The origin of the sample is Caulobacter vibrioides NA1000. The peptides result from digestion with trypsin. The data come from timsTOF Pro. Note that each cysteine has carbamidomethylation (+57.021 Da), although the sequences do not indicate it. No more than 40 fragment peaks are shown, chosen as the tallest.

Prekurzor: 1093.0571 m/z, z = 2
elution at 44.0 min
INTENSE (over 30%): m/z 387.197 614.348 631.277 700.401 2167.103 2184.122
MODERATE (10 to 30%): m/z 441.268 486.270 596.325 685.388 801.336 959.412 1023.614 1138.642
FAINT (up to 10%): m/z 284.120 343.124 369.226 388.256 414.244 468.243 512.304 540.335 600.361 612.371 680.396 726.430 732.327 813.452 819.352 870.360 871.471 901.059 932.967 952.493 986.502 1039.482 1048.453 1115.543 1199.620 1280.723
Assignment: LVLDVAN[+0.9840]SSGLEDWAPELQK 0.80
Precursor neutral mass: 2184.100 Da
Ion assignments:
  388.256 y3
  441.268 b4
  468.243 internal-PELQ
  540.335 b5
  614.348 y5
  685.388 y6
  871.471 y7
  986.502 y8
  1115.543 y9
  1199.620 b12